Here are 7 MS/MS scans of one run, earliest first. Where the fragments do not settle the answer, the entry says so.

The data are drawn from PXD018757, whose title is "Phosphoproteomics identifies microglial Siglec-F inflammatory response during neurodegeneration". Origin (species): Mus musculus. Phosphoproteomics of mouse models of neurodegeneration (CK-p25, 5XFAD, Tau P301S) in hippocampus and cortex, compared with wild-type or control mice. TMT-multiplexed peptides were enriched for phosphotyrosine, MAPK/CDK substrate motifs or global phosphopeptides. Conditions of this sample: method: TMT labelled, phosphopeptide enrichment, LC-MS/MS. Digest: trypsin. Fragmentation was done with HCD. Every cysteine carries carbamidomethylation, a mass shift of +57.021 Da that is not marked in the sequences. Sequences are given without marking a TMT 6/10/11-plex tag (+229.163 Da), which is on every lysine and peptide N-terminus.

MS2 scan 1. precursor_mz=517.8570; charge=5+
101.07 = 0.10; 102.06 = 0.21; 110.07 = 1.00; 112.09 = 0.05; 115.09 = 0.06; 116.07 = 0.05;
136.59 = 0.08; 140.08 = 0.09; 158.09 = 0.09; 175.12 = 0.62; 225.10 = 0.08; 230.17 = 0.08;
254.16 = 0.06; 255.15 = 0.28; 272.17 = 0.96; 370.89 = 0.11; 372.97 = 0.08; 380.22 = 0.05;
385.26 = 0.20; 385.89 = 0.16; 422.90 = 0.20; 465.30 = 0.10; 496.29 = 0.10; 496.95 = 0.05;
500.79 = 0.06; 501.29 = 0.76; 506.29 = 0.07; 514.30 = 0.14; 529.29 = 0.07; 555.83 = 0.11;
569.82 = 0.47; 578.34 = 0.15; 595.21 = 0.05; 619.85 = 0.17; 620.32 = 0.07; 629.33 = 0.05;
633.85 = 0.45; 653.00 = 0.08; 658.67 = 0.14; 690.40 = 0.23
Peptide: KQGGGDHQIHS[Phospho]ASDDEIPR
Match confidence: 50%
Lower-ranked matches: KQGGGDHQIHSAS[Phospho]DDEIPR 45%
The peaks do not settle the modification site.
Labelled peaks (first sequence):
* 101.07 = imm(Q)
* 102.06 = imm(E)
* 110.07 = imm(H)
* 112.09 = imm(R-NH3)
* 136.59 = y2 2+
* 158.09 = y1-NH3
* 175.12 = y1
* 230.17 = tag ion
* 254.16 = y2-H2O
* 255.15 = y2-NH3
* 272.17 = y2
* 380.22 = b7 3+
* 385.26 = y3
* 422.90 = b8 3+
* 496.29 = y4-H2O
* 501.29 = b6 2+
* 506.29 = b10 3+
* 514.30 = y4
* 569.82 = b7 2+
* 629.33 = y5
* 633.85 = b8 2+
* 690.40 = b9 2+

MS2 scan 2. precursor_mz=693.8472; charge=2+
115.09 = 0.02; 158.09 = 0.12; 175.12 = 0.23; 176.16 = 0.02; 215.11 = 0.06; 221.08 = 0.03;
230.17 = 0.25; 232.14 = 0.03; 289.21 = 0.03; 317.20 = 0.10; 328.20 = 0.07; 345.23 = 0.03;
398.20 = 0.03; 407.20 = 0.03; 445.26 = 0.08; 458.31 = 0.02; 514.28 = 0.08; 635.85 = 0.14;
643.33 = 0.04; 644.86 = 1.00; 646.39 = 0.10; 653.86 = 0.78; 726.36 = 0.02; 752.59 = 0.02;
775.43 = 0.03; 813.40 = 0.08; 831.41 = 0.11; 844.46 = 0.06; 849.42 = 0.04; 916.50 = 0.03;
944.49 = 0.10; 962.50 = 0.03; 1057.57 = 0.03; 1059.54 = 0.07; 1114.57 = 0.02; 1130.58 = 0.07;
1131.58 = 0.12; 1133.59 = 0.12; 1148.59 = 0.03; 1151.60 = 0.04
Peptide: SQS[Phospho]ETSLLGR
Match confidence: 99%
Mass error: +3.2 ppm | Protein's organism: Mus musculus
Labelled peaks:
* 158.09 = y1-NH3
* 175.12 = y1
* 215.11 = y2-NH3
* 230.17 = tag ion
* 232.14 = y2
* 289.21 = a1
* 317.20 = b1
* 328.20 = y3-NH3
* 345.23 = y3
* 445.26 = b2
* 458.31 = y4
* 514.28 = b3-H3PO4
* 643.33 = b4-H3PO4
* 644.86 = precursor-H3PO4 2+
* 646.39 = y6
* 775.43 = y7
* 831.41 = b6-H3PO4
* 844.46 = y8-H3PO4
* 944.49 = b7-H3PO4
* 1057.57 = b8-H3PO4

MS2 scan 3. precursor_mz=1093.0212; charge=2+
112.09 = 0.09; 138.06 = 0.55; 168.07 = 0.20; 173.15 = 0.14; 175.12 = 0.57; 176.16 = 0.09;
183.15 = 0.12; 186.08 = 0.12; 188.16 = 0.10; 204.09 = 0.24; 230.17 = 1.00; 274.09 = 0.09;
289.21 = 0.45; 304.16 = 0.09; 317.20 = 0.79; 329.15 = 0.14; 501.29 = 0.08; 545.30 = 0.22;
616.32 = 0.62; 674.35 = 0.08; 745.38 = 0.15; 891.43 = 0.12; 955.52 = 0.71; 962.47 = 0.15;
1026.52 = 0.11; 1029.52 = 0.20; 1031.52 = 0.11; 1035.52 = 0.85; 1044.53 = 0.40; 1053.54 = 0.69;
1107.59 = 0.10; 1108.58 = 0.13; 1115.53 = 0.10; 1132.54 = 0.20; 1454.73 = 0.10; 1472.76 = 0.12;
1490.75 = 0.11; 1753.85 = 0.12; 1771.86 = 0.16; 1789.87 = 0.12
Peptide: SPSDSSTAST[Phospho]PIAEQIER
Match confidence: 70%
Lower-ranked matches: SPSDSSTAS[Phospho]TPIAEQIER 25%
The peaks do not settle the modification site.
Protein's organism: Mus musculus
Labelled peaks (first sequence):
* 112.09 = imm(R-NH3)
* 175.12 = y1
* 230.17 = tag ion
* 289.21 = a1
* 304.16 = y2
* 317.20 = b1
* 329.15 = internal AEQ
* 501.29 = b3
* 545.30 = y4
* 616.32 = b4
* 674.35 = y5
* 745.38 = y6
* 891.43 = b7
* 955.52 = y8
* 962.47 = b8
* 1132.54 = b10-H3PO4

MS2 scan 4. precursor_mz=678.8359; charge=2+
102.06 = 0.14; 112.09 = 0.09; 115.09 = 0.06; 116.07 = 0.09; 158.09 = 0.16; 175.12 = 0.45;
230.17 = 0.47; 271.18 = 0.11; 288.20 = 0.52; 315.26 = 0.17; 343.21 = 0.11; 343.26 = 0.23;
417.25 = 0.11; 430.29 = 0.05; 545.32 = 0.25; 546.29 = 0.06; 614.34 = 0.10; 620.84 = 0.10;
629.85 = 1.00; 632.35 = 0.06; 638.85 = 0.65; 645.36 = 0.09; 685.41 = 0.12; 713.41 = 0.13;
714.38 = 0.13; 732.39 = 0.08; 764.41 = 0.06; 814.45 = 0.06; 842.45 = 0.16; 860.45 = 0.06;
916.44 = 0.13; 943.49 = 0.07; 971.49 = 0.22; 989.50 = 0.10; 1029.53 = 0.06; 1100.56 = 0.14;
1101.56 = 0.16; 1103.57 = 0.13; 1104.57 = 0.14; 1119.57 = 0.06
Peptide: LSDS[Phospho]VEELR
Match confidence: 99%
Mass error: +2.6 ppm | Protein's organism: Mus musculus
Labelled peaks:
* 102.06 = imm(E)
* 112.09 = imm(R-NH3)
* 158.09 = y1-NH3
* 175.12 = y1
* 230.17 = tag ion
* 271.18 = y2-NH3
* 288.20 = y2
* 315.26 = a1
* 343.26 = b1
* 417.25 = y3
* 430.29 = b2
* 545.32 = b3
* 546.29 = y4
* 614.34 = b4-H3PO4
* 629.85 = precursor-H3PO4 2+
* 645.36 = y5
* 713.41 = b5-H3PO4
* 714.38 = y6-H3PO4
* 842.45 = b6-H3PO4
* 916.44 = y8-H3PO4
* 971.49 = b7-H3PO4

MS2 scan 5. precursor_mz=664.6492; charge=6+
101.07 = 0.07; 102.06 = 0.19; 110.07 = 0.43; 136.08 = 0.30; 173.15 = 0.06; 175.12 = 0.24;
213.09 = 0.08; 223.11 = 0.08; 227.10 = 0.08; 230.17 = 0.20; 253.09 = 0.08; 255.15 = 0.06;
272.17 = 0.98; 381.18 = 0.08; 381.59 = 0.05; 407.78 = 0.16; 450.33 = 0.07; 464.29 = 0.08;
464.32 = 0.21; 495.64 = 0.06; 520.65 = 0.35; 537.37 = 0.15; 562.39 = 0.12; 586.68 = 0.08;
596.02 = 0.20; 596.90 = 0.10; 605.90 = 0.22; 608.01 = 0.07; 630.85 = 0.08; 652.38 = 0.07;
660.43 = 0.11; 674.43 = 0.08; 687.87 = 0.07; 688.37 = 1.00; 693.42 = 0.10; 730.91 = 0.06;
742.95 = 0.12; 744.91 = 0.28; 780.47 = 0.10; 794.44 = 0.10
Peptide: KVQIPVSHPDPEPVSDNEDDSY[Phospho]DEEVHDPR
Match confidence: 85%
Lower-ranked matches: something else 15%
Mass error: +5.1 ppm | Protein's organism: Mus musculus
Labelled peaks:
* 101.07 = imm(Q)
* 102.06 = imm(E)
* 110.07 = imm(H)
* 136.08 = imm(Y)
* 175.12 = y1
* 213.09 = internal PD
* 227.10 = internal PE
* 230.17 = tag ion
* 253.09 = internal HD
* 255.15 = y2-NH3
* 272.17 = y2
* 407.78 = b3 2+
* 464.32 = b4 2+
* 520.65 = b10 3+
* 562.39 = b6 2+
* 596.02 = b12 3+
* 596.90 = b7-H2O 2+
* 605.90 = b7 2+
* 674.43 = b8 2+
* 780.47 = b10 2+

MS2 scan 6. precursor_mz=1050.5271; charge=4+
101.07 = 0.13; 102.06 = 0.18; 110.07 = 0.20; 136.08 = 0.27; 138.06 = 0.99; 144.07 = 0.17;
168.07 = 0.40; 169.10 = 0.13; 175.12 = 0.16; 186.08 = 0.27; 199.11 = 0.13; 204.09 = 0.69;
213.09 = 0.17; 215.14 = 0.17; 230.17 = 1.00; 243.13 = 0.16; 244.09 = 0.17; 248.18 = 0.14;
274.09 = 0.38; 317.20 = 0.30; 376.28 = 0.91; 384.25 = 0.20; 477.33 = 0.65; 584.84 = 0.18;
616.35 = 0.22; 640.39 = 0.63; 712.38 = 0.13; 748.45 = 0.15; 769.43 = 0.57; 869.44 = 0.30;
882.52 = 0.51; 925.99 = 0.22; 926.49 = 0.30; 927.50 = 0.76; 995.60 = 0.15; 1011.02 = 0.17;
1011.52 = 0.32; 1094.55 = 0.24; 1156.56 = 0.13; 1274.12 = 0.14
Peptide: SPTTPVDPERQWNLTS[Phospho]PSEETLNEGEILEYTK
Match confidence: 70%
Lower-ranked matches: SPTTPVDPERQWNLT[Phospho]SPSEETLNEGEILEYTK 10%; something else 20%
The peaks do not settle the modification site.
Labelled peaks (first sequence):
* 101.07 = imm(Q)
* 102.06 = imm(E)
* 136.08 = imm(Y)
* 199.11 = internal PT
* 213.09 = internal DP
* 215.14 = internal LT
* 230.17 = tag ion
* 243.13 = internal EI
* 244.09 = internal NE
* 317.20 = b1
* 376.28 = y1
* 477.33 = y2
* 616.35 = b4
* 640.39 = y3
* 769.43 = y4
* 869.44 = b13 2+
* 882.52 = y5
* 925.99 = b14 2+
* 926.49 = b14 2+ isotope
* 927.50 = b7
* 995.60 = y6
* 1011.02 = b16-H3PO4 2+
* 1011.52 = b16-H3PO4 2+ isotope

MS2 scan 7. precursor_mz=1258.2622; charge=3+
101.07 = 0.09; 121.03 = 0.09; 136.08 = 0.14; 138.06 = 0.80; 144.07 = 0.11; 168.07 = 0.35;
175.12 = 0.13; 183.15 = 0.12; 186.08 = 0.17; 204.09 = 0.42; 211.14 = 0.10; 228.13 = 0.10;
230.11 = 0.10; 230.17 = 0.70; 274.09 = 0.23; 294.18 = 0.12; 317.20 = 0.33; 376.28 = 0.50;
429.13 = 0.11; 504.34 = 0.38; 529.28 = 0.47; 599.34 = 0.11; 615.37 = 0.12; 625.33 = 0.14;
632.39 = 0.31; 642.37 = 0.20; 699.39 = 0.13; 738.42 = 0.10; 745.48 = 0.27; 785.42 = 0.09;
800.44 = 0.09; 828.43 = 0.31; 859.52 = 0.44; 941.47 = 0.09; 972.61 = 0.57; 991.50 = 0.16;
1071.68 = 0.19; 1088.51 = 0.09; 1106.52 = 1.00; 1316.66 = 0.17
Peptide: SPDLGEYDPLTQADSDES[Phospho]EDDLVLNLQQK
Match confidence: 40%
Lower-ranked matches: SPDLGEYDPLTQADS[Phospho]DESEDDLVLNLQQK 40%; SPDLGEYDPLT[Phospho]QADSDESEDDLVLNLQQK 15%
The peaks do not settle the modification site.
Protein's organism: Mus musculus
Labelled peaks (first sequence):
* 101.07 = imm(Q)
* 136.08 = imm(Y)
* 183.15 = internal PL-CO
* 211.14 = internal PL
* 228.13 = internal LN
* 230.11 = internal TQ
* 230.17 = tag ion
* 317.20 = b1
* 376.28 = y1
* 504.34 = y2
* 529.28 = b3
* 615.37 = y3-NH3
* 632.39 = y3
* 642.37 = b4
* 699.39 = b5
* 745.48 = y4
* 800.44 = a6
* 828.43 = b6
* 859.52 = y5
* 972.61 = y6
* 991.50 = b7
* 1071.68 = y7
* 1088.51 = b8-H2O
* 1106.52 = b8
* 1316.66 = b10